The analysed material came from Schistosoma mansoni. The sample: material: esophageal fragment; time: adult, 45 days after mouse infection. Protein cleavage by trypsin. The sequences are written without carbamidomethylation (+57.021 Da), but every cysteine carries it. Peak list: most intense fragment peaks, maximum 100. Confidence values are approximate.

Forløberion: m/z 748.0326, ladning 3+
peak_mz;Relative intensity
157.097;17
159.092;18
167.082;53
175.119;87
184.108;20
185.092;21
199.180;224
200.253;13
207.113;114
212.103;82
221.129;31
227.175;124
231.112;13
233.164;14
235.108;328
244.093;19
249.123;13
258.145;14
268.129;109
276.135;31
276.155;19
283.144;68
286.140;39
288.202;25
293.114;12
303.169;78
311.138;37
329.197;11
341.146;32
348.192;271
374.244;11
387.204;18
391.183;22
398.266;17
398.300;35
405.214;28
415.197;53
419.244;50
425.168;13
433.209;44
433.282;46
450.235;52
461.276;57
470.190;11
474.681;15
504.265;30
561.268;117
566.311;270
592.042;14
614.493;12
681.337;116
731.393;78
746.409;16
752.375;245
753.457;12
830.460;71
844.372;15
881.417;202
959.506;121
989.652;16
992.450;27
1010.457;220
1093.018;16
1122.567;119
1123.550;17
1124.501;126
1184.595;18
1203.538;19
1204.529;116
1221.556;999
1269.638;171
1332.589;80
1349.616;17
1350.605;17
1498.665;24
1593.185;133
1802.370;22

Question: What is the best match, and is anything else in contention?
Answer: YAIIPSTFQPNEEADFMLR 99%

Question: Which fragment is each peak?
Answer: 175.119 y1 | 288.202 y2 | 419.244 y3 | 566.311 y4 | 681.337 y5 | 752.375 y6 | 881.417 y7 | 1010.457 y8 | 1124.501 y9 | 1221.556 y10 | 1349.616 y11 | 235.108 b2 | 348.192 b3 | 461.276 b4 | 746.409 b7 | 992.450 y8-H2O | 1203.538 y10-H2O | 1204.529 y10-NH3 | 1332.589 y11-NH3 | 207.113 a2 | 433.282 a4 | 157.097 internal-PS-CO | 167.082 internal-PS-H2O | 184.108 internal-PN-CO | 185.092 internal-PS | 212.103 internal-PN | 221.129 internal-TF-CO | 231.112 internal-TF-H2O | 244.093 internal-NE | 249.123 internal-TF | 268.129 internal-PST-H2O | 276.135 internal-FQ | 286.140 internal-PST | 341.146 internal-PNE | 433.209 internal-PSTF | 470.190 internal-PNEE | 561.268 internal-PSTFQ
Another precursor seems to contribute: LLFYEVNLLDEK/2 at m/z 748.41, with 227.175 b2 | 276.155 y2 | 374.244 b3 | 391.183 y3 | 504.265 y4 | 731.393 y6 | 830.460 y7 | 959.506 y8 | 1122.567 y9 | 1269.638 y10